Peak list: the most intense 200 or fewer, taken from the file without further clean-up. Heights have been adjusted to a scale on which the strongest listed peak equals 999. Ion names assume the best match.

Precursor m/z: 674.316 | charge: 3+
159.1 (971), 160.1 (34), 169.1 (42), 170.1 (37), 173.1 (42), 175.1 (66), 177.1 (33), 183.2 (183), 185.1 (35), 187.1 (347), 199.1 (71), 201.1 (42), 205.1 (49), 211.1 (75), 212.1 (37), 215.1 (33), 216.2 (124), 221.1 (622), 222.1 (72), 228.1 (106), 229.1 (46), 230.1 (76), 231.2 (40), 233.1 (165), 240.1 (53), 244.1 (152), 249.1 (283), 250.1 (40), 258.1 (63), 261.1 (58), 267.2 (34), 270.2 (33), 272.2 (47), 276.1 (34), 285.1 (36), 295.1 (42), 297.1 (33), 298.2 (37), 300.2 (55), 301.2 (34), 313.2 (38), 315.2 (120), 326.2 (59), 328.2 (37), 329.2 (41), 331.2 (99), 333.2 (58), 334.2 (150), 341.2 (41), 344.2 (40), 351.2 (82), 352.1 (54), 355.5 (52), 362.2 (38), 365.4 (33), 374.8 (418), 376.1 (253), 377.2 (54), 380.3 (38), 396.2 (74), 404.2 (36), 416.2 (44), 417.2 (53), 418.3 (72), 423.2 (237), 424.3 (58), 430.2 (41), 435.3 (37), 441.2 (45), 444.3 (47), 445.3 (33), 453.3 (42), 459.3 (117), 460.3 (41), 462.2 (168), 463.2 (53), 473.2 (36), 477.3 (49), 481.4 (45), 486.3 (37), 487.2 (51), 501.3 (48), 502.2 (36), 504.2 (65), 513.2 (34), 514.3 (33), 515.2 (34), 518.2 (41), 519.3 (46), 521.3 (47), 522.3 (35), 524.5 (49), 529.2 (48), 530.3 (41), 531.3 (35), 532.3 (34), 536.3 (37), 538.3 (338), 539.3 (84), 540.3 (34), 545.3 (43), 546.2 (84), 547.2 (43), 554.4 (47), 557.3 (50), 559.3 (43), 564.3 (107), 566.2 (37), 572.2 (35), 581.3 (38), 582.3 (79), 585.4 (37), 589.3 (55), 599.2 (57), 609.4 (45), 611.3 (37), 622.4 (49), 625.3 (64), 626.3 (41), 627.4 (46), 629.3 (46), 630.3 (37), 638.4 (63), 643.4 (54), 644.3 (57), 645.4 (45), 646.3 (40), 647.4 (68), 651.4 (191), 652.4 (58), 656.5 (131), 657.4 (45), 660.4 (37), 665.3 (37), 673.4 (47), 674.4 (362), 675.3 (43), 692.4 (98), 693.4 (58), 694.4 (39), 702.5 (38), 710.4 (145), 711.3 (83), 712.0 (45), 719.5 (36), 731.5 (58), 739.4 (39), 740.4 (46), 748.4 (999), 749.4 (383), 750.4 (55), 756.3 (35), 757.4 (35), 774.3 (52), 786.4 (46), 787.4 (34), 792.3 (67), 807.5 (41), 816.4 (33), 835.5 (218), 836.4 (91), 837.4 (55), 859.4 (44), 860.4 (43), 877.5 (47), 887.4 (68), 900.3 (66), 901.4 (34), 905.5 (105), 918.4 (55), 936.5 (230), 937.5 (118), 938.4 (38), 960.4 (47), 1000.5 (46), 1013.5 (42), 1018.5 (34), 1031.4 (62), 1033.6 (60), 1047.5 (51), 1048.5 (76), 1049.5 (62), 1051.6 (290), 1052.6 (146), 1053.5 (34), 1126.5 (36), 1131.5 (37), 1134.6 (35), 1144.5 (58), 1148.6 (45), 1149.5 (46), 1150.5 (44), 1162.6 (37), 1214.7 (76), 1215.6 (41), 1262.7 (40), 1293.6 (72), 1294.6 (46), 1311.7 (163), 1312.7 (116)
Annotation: 175.1: y_1 | 423.2: y_3 | 538.3: y_4 | 651.4: y_5 | 748.4: y_6 | 374.8: y_6 2+ | 835.5: y_7 | 936.5: y_8 | 1051.6: y_9 | 1214.7: y_10 | 1311.7: y_11 | 656.5: y_11 2+ | 249.1: b_2 | 396.2: b_3 | 453.3: b_4 | 582.3: b_5 | 710.4: b_6 | 807.5: b_7 | 564.3: b_5-H2O | 692.4: b_6-H2O | 221.1: a_2 | 424.3: y_3 M+1 | 539.3: y_4 M+1 | 652.4: y_5 M+1 | 711.3: b_6 M+1 | 749.4: y_6 M+1 | 836.4: y_7 M+1 | 937.5: y_8 M+1 | 1052.6: y_9 M+1 | 1215.6: y_10 M+1 | 1312.7: y_11 M+1
Candidate: TFFGEQPYDTSPIDFTR [confident, 99%]
Mods: none | Intensity explained: 36% | Bond coverage: 14 of 16 | Source protein: Acetyl-CoA carboxylase, putative (Tb08.10K10.720, Q57YR7) | Protein positions: 386-402 | Organism: Trypanosoma brucei | Residues whose order the peaks leave open: T1-F2, F15-T16

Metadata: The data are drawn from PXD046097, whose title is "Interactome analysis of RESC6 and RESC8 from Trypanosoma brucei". The sample material stems from Trypanosoma brucei. Conditions of this sample: strain: procyclic form 29-13; material: mitochondrial extract; extract: streptavidin pulldown of biotinylated proteins; genotype: parental (no TurboID). The proteins were cleaved with trypsin. MS instrument: Orbitrap Fusion Lumos | fragmentation: HCD. Low-resolution MS/MS; allow 0.5 m/z on fragment masses.